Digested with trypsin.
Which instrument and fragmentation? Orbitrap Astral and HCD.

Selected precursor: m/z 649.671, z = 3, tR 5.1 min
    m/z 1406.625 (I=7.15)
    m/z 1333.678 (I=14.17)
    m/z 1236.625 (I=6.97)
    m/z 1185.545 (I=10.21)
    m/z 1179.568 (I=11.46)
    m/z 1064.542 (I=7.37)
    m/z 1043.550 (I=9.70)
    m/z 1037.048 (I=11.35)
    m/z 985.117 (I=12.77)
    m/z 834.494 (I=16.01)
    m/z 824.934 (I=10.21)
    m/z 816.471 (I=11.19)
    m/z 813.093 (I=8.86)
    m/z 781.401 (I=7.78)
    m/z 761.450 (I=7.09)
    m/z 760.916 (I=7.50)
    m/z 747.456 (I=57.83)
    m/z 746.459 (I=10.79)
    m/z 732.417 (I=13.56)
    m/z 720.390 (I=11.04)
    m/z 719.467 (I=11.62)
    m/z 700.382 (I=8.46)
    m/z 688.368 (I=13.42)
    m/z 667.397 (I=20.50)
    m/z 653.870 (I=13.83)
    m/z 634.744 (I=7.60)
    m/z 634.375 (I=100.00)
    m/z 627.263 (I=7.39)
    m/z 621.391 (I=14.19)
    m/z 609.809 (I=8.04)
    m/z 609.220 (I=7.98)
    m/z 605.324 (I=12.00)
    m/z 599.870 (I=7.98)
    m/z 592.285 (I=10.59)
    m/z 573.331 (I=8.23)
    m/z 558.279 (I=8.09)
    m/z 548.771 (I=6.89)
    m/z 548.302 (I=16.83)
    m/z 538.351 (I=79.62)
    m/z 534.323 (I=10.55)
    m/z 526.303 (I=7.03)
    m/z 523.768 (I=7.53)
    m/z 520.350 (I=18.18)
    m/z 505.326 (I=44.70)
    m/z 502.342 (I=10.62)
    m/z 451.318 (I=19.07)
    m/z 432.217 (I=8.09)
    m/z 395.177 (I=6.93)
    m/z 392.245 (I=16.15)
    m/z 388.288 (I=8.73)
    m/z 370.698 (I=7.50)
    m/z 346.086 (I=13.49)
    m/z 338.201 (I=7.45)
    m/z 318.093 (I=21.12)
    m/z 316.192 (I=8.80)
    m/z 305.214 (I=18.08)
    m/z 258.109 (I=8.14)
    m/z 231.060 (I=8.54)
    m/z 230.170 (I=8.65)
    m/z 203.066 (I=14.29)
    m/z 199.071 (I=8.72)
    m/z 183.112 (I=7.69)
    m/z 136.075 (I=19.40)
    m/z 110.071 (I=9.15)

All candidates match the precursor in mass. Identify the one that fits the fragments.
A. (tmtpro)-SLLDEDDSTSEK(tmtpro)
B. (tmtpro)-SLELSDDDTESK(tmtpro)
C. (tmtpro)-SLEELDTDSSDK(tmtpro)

B. The b and y ion matches total 5 for A, 10 for B and 4 for C.

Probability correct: 99%
Interpreted peaks: 203.066 [int. SD]; 231.060 [int. DD]; 305.214 [cleaved tag]; 318.093 [int. SDD]; 346.086 [int. DDD]; 392.245 [b1]; 451.318 [y1]; 505.326 [b2]; 538.351 [y2]; 634.375 [b3]; 667.397 [y3]; 747.456 [b4]; 816.471 [b5-H2O]; 834.494 [b5]; 1064.542 [b7]; 1179.568 [b8]